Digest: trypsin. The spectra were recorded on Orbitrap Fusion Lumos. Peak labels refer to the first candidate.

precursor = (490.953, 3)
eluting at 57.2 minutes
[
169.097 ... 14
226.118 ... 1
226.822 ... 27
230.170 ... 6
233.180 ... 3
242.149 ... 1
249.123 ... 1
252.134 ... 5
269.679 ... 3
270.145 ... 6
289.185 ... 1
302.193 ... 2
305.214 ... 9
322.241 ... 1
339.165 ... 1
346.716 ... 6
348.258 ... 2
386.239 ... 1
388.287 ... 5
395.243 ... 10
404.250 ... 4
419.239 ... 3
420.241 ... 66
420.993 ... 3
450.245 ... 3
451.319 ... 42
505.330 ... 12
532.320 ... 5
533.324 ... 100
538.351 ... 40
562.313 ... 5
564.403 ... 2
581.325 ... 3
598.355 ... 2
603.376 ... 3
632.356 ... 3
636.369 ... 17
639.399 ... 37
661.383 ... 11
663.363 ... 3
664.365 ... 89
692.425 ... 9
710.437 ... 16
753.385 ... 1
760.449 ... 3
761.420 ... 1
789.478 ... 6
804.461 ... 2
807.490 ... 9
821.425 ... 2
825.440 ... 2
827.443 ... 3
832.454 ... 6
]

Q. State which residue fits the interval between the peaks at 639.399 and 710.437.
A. The interval measures 71.038 and matches alanine (A), residue mass 71.037.

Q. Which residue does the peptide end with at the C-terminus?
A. Residue: lysine (K).

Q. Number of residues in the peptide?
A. Number of residues: 8.

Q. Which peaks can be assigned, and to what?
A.
451.319 y1+
538.351 y2+
269.679 y2++
639.399 y3+
710.437 y4+
807.490 y5+
404.250 y5++
420.241 b1+
533.324 b2+
664.365 b3+
761.420 b4+
832.454 b5+
692.425 y4-H2O+
346.716 y4-H2O++
789.478 y5-H2O+
395.243 y5-H2O++
505.330 a2+
636.369 a3+
804.461 a5+
169.097 PA internal
252.134 PAT-H2O internal
270.145 PAT internal
305.214 whole tag

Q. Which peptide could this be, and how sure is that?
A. (tmtpro)-DLMPATSK(tmtpro) (99%)